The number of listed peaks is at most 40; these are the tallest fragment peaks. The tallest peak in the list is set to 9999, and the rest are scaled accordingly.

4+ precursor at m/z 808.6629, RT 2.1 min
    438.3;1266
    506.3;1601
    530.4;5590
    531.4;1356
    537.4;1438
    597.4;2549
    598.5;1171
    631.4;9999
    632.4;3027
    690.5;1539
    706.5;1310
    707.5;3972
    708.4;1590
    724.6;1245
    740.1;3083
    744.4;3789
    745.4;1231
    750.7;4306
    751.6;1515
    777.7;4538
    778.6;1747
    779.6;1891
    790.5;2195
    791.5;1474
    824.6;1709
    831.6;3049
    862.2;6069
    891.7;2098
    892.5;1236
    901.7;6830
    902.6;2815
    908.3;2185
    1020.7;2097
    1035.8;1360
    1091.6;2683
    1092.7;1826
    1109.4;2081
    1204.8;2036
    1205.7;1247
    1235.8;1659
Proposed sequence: FFAQYGVTTTHFVPSMLAAFIASLTPASAGK
Assignment confidence: good, 90%
Also possible: n/a
Formula: C152H227N35O41S; Mass error: -7.7 ppm; Share of listed intensity explained: 42%; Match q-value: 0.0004
Identified fragments:
    438.3;1266 "unknown"
    506.3;1601 "unknown"
    530.4;5590 "y6"
    531.4;1356 "y6 iso1"
    537.4;1438 "unknown"
    597.4;2549 "unknown"
    598.5;1171 "unknown"
    631.4;9999 "y7"
    632.4;3027 "y7 iso1"
    690.5;1539 "unknown"
    706.5;1310 "unknown"
    707.5;3972 "unknown"
    708.4;1590 "unknown"
    724.6;1245 "unknown"
    740.1;3083 "y22+++"
    744.4;3789 "y8"
    745.4;1231 "y8 iso1"
    750.7;4306 "b13++"
    751.6;1515 "unknown"
    777.7;4538 "unknown"
    778.6;1747 "unknown"
    779.6;1891 "unknown"
    790.5;2195 "unknown"
    791.5;1474 "unknown"
    824.6;1709 "unknown"
    831.6;3049 "y9"
    862.2;6069 "unknown"
    891.7;2098 "unknown"
    892.5;1236 "unknown"
    901.7;6830 "unknown"
    902.6;2815 "y10"
    908.3;2185 "unknown"
    1020.7;2097 "unknown"
    1035.8;1360 "b19++"
    1091.6;2683 "unknown"
    1092.7;1826 "unknown"
    1109.4;2081 "y22++ or b20++"
    1204.8;2036 "unknown"
    1205.7;1247 "unknown"
    1235.8;1659 "b23-H2O++ or b11-H2O"

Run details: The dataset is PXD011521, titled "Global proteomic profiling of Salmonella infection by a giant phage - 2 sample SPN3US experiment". Digestion of the proteins employed trypsin. The measurements were made on LTQ Orbitrap Velos. Fragment masses are of low resolution, good to about 0.5 m/z.